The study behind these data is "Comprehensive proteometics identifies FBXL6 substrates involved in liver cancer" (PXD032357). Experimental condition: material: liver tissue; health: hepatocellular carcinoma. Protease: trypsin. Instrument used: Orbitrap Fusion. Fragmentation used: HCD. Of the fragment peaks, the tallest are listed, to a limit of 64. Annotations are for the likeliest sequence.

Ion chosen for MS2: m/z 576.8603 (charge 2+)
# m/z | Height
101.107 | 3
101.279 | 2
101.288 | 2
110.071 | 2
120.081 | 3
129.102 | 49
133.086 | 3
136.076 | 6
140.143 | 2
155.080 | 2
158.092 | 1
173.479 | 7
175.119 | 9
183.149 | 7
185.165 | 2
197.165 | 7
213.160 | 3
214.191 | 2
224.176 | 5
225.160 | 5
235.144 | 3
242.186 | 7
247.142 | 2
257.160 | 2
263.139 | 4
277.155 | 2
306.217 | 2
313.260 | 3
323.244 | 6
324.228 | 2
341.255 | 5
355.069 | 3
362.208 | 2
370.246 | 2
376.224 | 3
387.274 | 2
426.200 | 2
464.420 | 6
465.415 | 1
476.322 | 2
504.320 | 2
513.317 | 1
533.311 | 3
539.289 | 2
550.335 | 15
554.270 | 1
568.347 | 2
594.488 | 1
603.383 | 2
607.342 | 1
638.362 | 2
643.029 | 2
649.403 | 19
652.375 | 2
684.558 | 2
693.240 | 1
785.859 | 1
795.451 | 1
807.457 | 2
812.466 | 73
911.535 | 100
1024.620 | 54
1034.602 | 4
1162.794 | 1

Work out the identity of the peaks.
911.535 is y7 | 812.466 is y6 | 1024.620 is y8 | 649.403 is y5 | 550.335 is y4 | 175.119 is y1 | 242.186 is b2 | 323.244 is b3-H2O | 136.076 is immonium Y | 224.176 is b2-H2O | 341.255 is b3 | 225.160 is b2-NH3 | 263.139 is int. VY | 376.224 is int. LVY | 213.160 is int. LV | 235.144 is int. VY-CO | 101.107 is a1 | 313.260 is a3 | 533.311 is y4-NH3 | 185.165 is int. LV-CO | 324.228 is b3-NH3 | 370.246 is y3-NH3 | 568.347 is p-NH3 2+ | 257.160 is y2-NH3 | 426.200 is int. YVY | 362.208 is int. VYV | 539.289 is int. YVYL | 504.320 is b4 | 476.322 is a4 | 277.155 is int. YL | 214.191 is a2 | 387.274 is y3 | 603.383 is b5 | 158.092 is y1-NH3

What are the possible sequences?
KLVYVYLVR
Estimated probability: 99%
Other possibilities: none found